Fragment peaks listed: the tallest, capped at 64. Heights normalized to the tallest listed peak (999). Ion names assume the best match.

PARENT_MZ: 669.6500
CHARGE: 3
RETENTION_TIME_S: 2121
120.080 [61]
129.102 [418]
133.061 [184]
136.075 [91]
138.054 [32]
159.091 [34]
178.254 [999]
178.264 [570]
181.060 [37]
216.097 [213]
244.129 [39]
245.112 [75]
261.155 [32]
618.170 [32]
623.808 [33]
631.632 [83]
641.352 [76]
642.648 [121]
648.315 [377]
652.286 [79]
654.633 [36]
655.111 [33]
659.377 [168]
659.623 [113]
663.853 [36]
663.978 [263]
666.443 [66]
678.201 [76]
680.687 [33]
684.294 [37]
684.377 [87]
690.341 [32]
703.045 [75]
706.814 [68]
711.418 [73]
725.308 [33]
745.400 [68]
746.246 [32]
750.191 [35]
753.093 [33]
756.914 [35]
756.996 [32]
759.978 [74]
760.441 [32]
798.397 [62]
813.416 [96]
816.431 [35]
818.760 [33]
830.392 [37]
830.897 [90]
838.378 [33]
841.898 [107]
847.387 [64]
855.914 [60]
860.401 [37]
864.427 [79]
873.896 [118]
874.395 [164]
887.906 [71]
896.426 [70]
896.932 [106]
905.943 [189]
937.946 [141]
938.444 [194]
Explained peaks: 133.061 -> y(1)+ +N; 261.155 -> y(2)+ +K; 745.400 -> y(6)+; 816.431 -> y(7)+ +A; 896.426 -> y(14)++; 216.097 -> b(2)+ +SQ; 838.378 -> b(13)++; 873.896 -> b(14)++ +A; 937.946 -> b(15)++ +K; 244.129 -> y(2)-NH3+; 864.427 -> y(14)-CH4SO++; 887.906 -> y(14)-NH3++; 648.315 -> precursor-CH4SO+++; 663.978 -> precursor-NH3+++; 159.091 -> immonium W; 874.395 -> b(14)++ 13C; 896.932 -> y(14)++ 13C; 938.444 -> b(15)++ 13C
First choice: SQVM[+15.9949]REWEEAERQAKN
Probability: 0.90
Other contenders: none in contention
PTMs: oxidation on M4; Chemical formula: C82H131N27O30S; Precursor mass error: +0.3 ppm; Explained intensity: 32%; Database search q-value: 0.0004; Source protein: Amyloid-beta precursor protein (APP, P05067); Residues: 407-422; Organism: Homo sapiens; Precursor neutral mass: 2005.928 Da; Stretches of unproven order: S1-Q2, V3-E9, E11-Q13

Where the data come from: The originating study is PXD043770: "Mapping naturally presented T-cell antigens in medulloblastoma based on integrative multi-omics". The biological source of the sample is Homo sapiens. Sample details: material: brain tumor tissue; clinical group: medulloblastoma; extract: HLA class II immunoprecipitation (Tü39 and L243). The spectra come from peptides that were not subjected to protease digestion. MS/MS on Orbitrap Fusion Lumos, fragmentation by HCD.